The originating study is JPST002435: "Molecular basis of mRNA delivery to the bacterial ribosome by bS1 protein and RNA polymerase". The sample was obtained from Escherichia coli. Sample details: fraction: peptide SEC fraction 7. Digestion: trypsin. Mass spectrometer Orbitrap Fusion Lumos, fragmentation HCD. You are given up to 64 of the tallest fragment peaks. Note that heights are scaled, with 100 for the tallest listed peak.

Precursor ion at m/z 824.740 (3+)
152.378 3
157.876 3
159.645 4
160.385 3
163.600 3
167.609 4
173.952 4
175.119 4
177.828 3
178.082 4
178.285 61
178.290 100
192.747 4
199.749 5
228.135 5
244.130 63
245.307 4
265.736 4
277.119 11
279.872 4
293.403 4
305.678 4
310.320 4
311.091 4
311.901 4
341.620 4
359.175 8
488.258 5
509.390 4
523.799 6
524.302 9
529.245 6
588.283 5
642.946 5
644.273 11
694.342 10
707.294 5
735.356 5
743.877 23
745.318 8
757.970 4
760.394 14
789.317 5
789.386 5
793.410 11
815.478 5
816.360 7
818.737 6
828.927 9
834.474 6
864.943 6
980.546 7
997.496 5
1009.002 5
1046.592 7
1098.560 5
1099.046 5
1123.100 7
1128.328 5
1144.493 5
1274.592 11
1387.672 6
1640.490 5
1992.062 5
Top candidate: NMITGAAQMDGAILVVAATDGPMPQ
Confidence in the match: 0.90
Molecular formula: C104H174N28O35S3
Monoisotopic mass: 2471.1859 Da
Explained intensity: 22%
Backbone bonds with an ion: 9 of 24
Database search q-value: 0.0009
Protein: Elongation factor Tu (tufA, P0A6N3)
Termini: one end was not made by the enzyme
Fragment annotation: 244.13 is y2, 529.25 is y5, 644.27 is y6, 745.32 is y7, 816.36 is y8, 359.18 is b3, 588.28 is b6, 1274.59 is b13, 1387.67 is b14, 818.74 is precursor-H2O+++